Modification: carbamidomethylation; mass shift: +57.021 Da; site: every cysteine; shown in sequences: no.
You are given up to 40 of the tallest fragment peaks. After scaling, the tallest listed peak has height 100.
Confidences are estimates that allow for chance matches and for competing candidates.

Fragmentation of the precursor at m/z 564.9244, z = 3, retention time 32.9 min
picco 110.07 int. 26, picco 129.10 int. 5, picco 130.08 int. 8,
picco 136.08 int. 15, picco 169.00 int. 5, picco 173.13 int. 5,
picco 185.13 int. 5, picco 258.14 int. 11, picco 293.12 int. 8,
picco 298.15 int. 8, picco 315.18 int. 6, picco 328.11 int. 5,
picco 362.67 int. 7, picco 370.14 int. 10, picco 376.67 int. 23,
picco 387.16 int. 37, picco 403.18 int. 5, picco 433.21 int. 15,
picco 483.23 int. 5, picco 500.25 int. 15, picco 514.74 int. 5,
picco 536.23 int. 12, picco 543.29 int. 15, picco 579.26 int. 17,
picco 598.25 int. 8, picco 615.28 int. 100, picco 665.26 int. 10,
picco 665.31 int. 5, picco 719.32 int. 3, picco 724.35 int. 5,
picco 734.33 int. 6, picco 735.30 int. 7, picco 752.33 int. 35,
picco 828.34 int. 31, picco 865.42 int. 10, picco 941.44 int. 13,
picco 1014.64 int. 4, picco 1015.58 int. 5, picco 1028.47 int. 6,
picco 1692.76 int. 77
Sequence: RDDLDHLYEMEEK
Confidence: 0.99
Elemental formula: C71H109N19O27S | Theoretical neutral mass: 1691.7461 Da | Precursor mass error: +3.1 ppm | Share of listed intensity explained: 81% | Bonds covered: 7 of 12 | Measured neutral mass: 1691.751 Da
Assigned peaks: 110.07 imm. H, 136.08 imm. Y, 258.14 y2-18, 293.12 internal YE, 370.14 b3-17, 376.67 b6^2+, 387.16 b3, 433.21 b7^2+, 500.25 b4, 514.74 b8^2+, 536.23 y4, 579.26 b9^2+, 598.25 b5-17, 615.28 b5, 734.33 b6-18, 735.30 b6-17, 752.33 b6, 828.34 y6, 865.42 b7, 941.44 y7, 1028.47 b8, 1692.76 prec

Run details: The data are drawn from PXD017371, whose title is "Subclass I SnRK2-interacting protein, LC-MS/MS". Derived from Arabidopsis thaliana. Sample conditions: material: seedlings, GFP immunoprecipitate; extract: anti-GFP co-immunoprecipitation. Proteolysis: trypsin. MS/MS acquired on TripleTOF 5600.